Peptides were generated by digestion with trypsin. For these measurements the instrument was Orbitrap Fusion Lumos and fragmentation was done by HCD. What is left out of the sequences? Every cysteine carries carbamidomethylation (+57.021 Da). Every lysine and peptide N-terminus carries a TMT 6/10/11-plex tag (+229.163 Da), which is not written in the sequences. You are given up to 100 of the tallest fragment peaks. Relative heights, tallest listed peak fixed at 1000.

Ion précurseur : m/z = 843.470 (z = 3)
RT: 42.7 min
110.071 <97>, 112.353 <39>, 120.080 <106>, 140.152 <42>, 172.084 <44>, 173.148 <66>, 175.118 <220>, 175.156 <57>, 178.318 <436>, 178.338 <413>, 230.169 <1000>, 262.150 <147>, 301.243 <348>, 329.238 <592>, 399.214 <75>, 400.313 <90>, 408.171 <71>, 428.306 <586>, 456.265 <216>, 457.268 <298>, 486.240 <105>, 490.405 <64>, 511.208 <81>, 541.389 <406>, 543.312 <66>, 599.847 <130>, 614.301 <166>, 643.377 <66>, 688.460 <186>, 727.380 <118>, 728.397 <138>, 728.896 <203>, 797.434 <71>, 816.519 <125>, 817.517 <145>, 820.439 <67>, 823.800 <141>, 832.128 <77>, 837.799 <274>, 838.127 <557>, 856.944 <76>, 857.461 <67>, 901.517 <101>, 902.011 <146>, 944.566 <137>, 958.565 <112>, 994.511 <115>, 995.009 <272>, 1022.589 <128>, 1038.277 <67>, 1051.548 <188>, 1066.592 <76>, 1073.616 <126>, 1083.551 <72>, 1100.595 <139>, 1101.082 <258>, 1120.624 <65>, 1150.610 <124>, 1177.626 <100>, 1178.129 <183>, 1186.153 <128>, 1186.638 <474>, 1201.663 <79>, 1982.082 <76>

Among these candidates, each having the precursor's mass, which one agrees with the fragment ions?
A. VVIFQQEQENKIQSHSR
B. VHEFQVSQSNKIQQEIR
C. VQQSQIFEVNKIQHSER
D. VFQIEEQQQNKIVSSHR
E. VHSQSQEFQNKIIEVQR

A, i.e. VVIFQQEQENKIQSHSR. Matched b and y ions per candidate: 21 for A, 4 for B, 4 for C, 6 for D and 4 for E.

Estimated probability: 99%
Ion assignments: 110.071 immonium H | 120.080 immonium F | 175.118 y(1) | 230.169 cleaved tag | 262.150 y(2) | 301.243 a(1) | 329.238 b(1) | 399.214 y(3) | 400.313 a(2) | 428.306 b(2) | 486.240 y(4) | 541.389 b(3) | 599.847 y(8) 2+ | 614.301 y(5) | 688.460 b(4) | 727.380 y(6) | 728.397 y(10) 2+ | 728.896 y(10) 2+ isotope | 816.519 b(5) | 837.799 p-NH3 3+ | 838.127 p-NH3 3+ isotope | 856.944 y(12) 2+ | 901.517 b(11) 2+ | 902.011 b(11) 2+ isotope | 944.566 b(6) | 994.511 y(14) 2+ | 995.009 y(14) 2+ isotope | 1073.616 b(7) | 1100.595 y(16) 2+ | 1177.626 b(16) 2+ | 1178.129 b(16) 2+ isotope | 1201.663 b(8)